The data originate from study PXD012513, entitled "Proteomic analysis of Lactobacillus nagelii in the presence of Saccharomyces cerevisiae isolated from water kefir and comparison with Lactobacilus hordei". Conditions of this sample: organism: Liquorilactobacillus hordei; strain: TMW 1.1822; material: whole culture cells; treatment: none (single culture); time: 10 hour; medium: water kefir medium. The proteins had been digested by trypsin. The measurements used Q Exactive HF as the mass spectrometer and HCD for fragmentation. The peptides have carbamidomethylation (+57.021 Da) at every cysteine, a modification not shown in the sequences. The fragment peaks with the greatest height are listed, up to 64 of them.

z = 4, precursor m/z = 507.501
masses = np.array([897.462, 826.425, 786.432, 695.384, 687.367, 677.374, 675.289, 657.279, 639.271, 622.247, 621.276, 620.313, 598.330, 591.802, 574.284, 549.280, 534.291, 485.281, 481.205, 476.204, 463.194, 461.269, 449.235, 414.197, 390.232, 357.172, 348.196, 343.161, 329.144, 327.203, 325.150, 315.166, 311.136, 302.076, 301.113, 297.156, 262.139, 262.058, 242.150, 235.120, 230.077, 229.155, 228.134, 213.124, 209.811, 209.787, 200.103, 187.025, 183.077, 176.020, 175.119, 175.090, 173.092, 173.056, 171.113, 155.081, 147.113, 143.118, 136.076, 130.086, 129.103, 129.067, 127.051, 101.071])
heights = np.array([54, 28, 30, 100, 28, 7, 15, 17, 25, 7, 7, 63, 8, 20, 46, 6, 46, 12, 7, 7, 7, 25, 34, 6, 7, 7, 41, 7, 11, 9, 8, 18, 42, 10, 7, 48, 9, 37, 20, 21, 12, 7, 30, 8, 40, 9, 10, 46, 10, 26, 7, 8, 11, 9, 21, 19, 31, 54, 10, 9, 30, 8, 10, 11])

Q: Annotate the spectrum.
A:
101.07  imm(Q)
129.10  y(1)-H2O
130.09  y(1)-NH3
143.12  GI-CO internal
147.11  y(1)
171.11  GI internal
173.06  GD internal
173.09  a(2)
183.08  b(2)-H2O
200.10  AQ internal
228.13  GIG internal
230.08  GDG internal
235.12  PH internal
242.15  GIA internal
262.14  y(2)
311.14  b(3)-H2O
315.17  AKD internal
329.14  b(3)
343.16  GIGD internal
348.20  y(6)++
390.23  y(3)
449.24  y(8)++
461.27  y(4)
534.29  y(10)++
549.28  PHAKD internal
591.80  y(11)++
598.33  y(5)
620.31  y(12)++
657.28  b(7)-H2O
675.29  b(7)
677.37  y(6)-H2O
695.38  y(6)
826.43  y(7)
897.46  y(8)

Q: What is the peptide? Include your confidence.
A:
  EAQSTTGIGDGIAMPHAKDK - 99%

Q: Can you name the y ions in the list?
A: y1, y2, y3, y4, y5, y6, y7, y8, y10, y11 and y12.

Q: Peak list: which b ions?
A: b3 and b7.

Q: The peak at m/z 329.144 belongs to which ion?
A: m/z 329.144 corresponds to b(3), i.e. the first 3 residues (EAQ), charge 1+.

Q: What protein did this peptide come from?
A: PTS fructose transporter subunit IIC (BSQ50_00305, A0A3S6QY75, Liquorilactobacillus nagelii), residues 52 to 71; the same sequence is also encoded elsewhere (other genes: 1).